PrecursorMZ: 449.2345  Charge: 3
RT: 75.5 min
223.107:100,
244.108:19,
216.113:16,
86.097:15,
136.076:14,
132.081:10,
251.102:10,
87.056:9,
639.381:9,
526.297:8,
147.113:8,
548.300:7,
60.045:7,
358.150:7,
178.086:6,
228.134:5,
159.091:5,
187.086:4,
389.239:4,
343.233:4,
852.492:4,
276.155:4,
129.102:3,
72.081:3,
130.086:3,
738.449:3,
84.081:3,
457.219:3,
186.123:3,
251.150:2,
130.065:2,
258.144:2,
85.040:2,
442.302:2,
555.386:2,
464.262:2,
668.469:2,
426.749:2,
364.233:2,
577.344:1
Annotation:
y1	147.113
y2	276.155
y3	389.239
y4	526.297
y5	639.381
y6	738.449
y7	852.492
y7++	426.749
y9++	548.300
b2	251.102
y1-H2O	129.102
y1-NH3	130.086
y2-H2O	258.144
a1	60.045
a2	223.107
int(GW-CO)	216.113
int(GW)	244.108
int(LH)	251.150
int(GWN)	358.150
int(LHI)	364.233
int(GWNV)	457.219
int(NVLH)	464.262
V immonium	72.081
K-NH3 immonium	84.081
L/I immonium	86.097
N immonium	87.056
Y immonium	136.076
W immonium	159.091
Best candidate: SYGWNVLHIEK (very high)
Modifications: none; Mass error: -0.7 ppm; Share of listed intensity explained: 86%; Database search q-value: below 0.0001; Organism: Cryptococcus neoformans; Observed mass: 1344.682 Da; Stretches of unproven order: S1-Y2, G3-W4

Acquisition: The sample is from Cryptococcus neoformans VNI. Experimental condition: strain: clinical isolate 2807 (VNI); material: cytoplasmic protein extract of yeast cells; medium: minimal medium. The digesting enzyme was trypsin. Mass spectrometer used: Q Exactive HF.